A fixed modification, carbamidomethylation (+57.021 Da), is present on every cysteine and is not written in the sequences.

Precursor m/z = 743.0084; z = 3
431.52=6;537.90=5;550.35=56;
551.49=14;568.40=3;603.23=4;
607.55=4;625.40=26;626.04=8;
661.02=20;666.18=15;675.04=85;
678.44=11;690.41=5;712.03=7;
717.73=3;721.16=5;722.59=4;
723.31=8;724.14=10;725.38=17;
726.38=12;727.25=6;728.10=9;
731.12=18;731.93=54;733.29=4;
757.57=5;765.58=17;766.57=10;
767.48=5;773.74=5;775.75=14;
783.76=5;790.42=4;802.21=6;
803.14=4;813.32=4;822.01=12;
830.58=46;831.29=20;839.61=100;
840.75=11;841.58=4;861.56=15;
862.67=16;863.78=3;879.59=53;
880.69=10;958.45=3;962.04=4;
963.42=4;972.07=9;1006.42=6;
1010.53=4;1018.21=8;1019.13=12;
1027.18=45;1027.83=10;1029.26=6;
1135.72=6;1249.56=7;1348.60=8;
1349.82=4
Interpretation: VTTNSGEQFKGDTPSACWNK
ID confidence: 90%
Mods: only the fixed ones | Theoretical neutral mass: 2226.0011 Da | Intensity explained: 16% | Bonds covered: 5 of 19
Peak labels:
431.52=6 [unassigned];537.90=5 [unassigned];550.35=56 [unassigned];
551.49=14 [unassigned];568.40=3 [y10++];603.23=4 [unassigned];
607.55=4 [y4];625.40=26 [unassigned];626.04=8 [unassigned];
661.02=20 [unassigned];666.18=15 [unassigned];675.04=85 [unassigned];
678.44=11 [y5];690.41=5 [unassigned];712.03=7 [unassigned];
717.73=3 [unassigned];721.16=5 [unassigned];722.59=4 [unassigned];
723.31=8 [b14-H2O++];724.14=10 [unassigned];725.38=17 [unassigned];
726.38=12 [unassigned];727.25=6 [unassigned];728.10=9 [unassigned];
731.12=18 [unassigned];731.93=54 [b14++];733.29=4 [unassigned];
757.57=5 [unassigned];765.58=17 [y6];766.57=10 [y6 isotope];
767.48=5 [unassigned];773.74=5 [unassigned];775.75=14 [b15++];
783.76=5 [unassigned];790.42=4 [unassigned];802.21=6 [unassigned];
803.14=4 [unassigned];813.32=4 [unassigned];822.01=12 [unassigned];
830.58=46 [unassigned];831.29=20 [unassigned];839.61=100 [unassigned];
840.75=11 [unassigned];841.58=4 [unassigned];861.56=15 [unassigned];
862.67=16 [y7];863.78=3 [y7 isotope];879.59=53 [unassigned];
880.69=10 [unassigned];958.45=3 [unassigned];962.04=4 [unassigned];
963.42=4 [unassigned];972.07=9 [unassigned];1006.42=6 [unassigned];
1010.53=4 [unassigned];1018.21=8 [unassigned];1019.13=12 [unassigned];
1027.18=45 [unassigned];1027.83=10 [unassigned];1029.26=6 [unassigned];
1135.72=6 [y10];1249.56=7 [unassigned];1348.60=8 [unassigned];
1349.82=4 [unassigned]

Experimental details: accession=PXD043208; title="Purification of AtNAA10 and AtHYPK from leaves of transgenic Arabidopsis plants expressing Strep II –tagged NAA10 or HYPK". Sample origin: Arabidopsis thaliana. Experimental condition: material: leaf; time: 6 weeks after germination; medium: soil, short-day; extract: Strep-Tactin XT affinity pull-down eluate. Digestion protease: trypsin. Peptides were fragmented with CID and the spectra were recorded on Q Exactive HF. MS2 resolution: low (0.5 m/z tolerance).